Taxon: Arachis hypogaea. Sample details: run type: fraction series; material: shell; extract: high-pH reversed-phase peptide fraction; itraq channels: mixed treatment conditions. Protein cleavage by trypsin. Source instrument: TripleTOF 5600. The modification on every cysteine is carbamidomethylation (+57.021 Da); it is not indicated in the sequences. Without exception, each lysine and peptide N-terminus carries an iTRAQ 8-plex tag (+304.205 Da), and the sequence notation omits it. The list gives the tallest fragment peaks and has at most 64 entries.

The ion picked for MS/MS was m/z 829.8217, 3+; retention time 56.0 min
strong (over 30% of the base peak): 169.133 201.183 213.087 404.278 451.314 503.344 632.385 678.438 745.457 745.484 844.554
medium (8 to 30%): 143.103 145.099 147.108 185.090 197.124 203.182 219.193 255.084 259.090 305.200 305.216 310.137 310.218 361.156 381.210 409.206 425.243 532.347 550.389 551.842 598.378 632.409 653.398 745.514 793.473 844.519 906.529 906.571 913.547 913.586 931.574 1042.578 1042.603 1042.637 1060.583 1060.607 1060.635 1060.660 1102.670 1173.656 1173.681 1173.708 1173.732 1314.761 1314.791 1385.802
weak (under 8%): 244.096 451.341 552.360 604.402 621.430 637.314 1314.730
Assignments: 185.09 -> int. PD-CO, 213.09 -> int. PD, 244.10 -> int. DGA, 305.22 -> tag ion, 404.28 -> b_1, 409.21 -> int. PDPV, 425.24 -> int. DPVL, 451.31 -> y_1, 503.34 -> b_2, 550.39 -> y_2, 551.84 -> y_8²⁺, 604.40 -> a_3, 621.43 -> y_3, 632.39 -> b_3, 678.44 -> y_4, 745.48 -> b_4, 793.47 -> y_5, 844.55 -> b_5, 906.57 -> y_6, 931.57 -> b_6, 1042.60 -> y_17²⁺, 1060.61 -> b_7, 1102.67 -> y_8, 1173.71 -> b_8, 1314.76 -> y_10, 1385.80 -> b_10
Peptide: VVEIVSELPDPVLDGAVK
Confidence: 0.99
Calculated mass: 2486.4457 Da | Precursor error: -1.0 ppm | Explained intensity: 53% | Bond coverage: 15 of 17 | Residues whose order the peaks leave open: P9-D10, P11-V12